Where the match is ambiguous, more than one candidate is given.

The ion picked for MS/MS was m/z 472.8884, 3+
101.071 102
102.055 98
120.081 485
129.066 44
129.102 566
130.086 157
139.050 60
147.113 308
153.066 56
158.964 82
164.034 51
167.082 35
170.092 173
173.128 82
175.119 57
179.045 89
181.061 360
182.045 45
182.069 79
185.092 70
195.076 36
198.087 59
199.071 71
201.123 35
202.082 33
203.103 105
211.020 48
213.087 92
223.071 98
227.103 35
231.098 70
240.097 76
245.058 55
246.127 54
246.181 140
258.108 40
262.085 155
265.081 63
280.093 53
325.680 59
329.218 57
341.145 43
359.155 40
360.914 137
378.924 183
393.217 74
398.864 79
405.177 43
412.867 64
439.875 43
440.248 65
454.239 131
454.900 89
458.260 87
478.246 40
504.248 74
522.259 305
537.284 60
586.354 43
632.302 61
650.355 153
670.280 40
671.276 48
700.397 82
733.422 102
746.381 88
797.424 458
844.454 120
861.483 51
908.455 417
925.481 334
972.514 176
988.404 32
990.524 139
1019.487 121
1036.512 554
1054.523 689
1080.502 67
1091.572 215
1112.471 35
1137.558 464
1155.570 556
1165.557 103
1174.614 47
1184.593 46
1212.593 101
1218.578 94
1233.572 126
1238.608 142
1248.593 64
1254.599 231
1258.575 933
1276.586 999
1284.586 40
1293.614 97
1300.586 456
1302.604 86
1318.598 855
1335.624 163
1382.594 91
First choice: NM[Oxidation]TEQFKEM[Oxidation]VK - firm
Elemental formula: C59H97N15O21S2
Calculated monoisotopic mass: 1415.6425 Da
Precursor mass error: +0.6 ppm
Backbone bonds with an ion: 10 of 10
Observed mass: 1415.643 Da
Residues the ladder does not order: none
What each peak is: {"101.07": "imm Q", "102.06": "imm E", "120.08": "imm F", "129.10": "y1-H2O", "130.09": "y1-NH3", "147.11": "y1", "198.09": "b2-CH4SO", "245.06": "b2-NH3", "246.18": "y2", "262.09": "b2", "325.68": "y5^2+", "329.22": "y3-CH4SO", "341.15": "int(TEQ-H2O)", "359.16": "int(TEQ)", "393.22": "y3", "405.18": "int(EQF)", "454.24": "y7-H2O^2+", "458.26": "y4-CH4SO", "504.25": "y4-H2O", "522.26": "y4", "586.35": "y5-CH4SO", "650.36": "y5", "733.42": "y6-CH4SO", "797.42": "y6", "861.48": "y7-CH4SO", "908.46": "y7-NH3", "925.48": "y7", "990.52": "y8-CH4SO", "1036.51": "y8-H2O", "1054.52": "y8", "1091.57": "y9-CH4SO", "1137.56": "y9-H2O", "1155.57": "y9", "1238.61": "y10-CH4SO", "1284.59": "y10-H2O", "1302.60": "y10"}

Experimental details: Sample origin: Candidatus Nitrosocaldus cavascurensis. The sample: material: cell membrane fraction; medium: freshwater medium with 1 mM ammonium chloride and 1 mM pyruvate; setting: bioreactor batch culture at 68 °C, pH 7.0; extract: n-dodecyl-beta-D-maltoside solubilized membrane proteins, blue-native PAGE gel bands. Protein digestion was performed with trypsin. Instrument | Q Exactive HF. Fragments with a clear isotope pattern were recalculated as singly charged ions.